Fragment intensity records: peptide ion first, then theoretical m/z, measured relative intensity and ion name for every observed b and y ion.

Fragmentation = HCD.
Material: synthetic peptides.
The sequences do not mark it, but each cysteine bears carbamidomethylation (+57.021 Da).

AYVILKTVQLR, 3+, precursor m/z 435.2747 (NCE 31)
[
175.119 | 200 = y1
235.108 | 490 = b2
288.203 | 70 = y2
334.176 | 80 = b3
372.740 | 420 = y6++
416.262 | 150 = y3
429.282 | 519 = y7++
485.824 | 519 = y8++
515.330 | 240 = y4
535.358 | 709 = y9++
616.378 | 999 = y5
616.890 | 90 = y10++
744.473 | 709 = y6
857.557 | 569 = y7
970.641 | 50 = y8
]

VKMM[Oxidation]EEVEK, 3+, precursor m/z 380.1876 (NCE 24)
[
147.113 | 120 = y1
228.171 | 30 = b2
276.155 | 70 = y2
375.224 | 130 = y3
390.676 | 20 = y6++
456.196 | 100 = y7++
504.266 | 70 = y4
520.244 | 999 = y8++
633.309 | 70 = y5
635.289 | 30 = b5
764.332 | 50 = b6
780.344 | 60 = y6
911.385 | 50 = y7
]

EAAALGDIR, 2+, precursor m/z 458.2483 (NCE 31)
[
175.119 | 80 = y1
201.087 | 140 = b2
272.124 | 100 = b3
287.171 | 40 = y5++
288.203 | 999 = y2
343.161 | 30 = b4
403.230 | 40 = y3
460.251 | 539 = y4
573.336 | 470 = y5
644.373 | 310 = y6
715.410 | 320 = y7
786.447 | 30 = y8
]

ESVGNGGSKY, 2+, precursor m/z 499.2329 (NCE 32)
[
182.081 | 200 = y1
217.082 | 160 = b2
310.176 | 220 = y2
313.151 | 10 = y6++
391.196 | 30 = y8++
397.208 | 90 = y3
454.230 | 110 = y4
511.251 | 430 = y5
625.294 | 230 = y6
682.315 | 999 = y7
781.384 | 310 = y8
868.416 | 100 = y9
]

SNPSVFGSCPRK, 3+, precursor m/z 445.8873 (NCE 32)
[
147.113 | 50 = y1
200.637 | 20 = y3++
202.082 | 519 = b2
280.652 | 30 = y4++
324.168 | 40 = y5++
352.679 | 120 = y6++
400.267 | 280 = y3
426.213 | 559 = y7++
475.747 | 190 = y8++
519.263 | 300 = y9++
560.297 | 110 = y4
567.790 | 549 = y10++
647.329 | 170 = y5
704.351 | 779 = y6
851.419 | 999 = y7
950.488 | 240 = y8
1037.520 | 330 = y9
]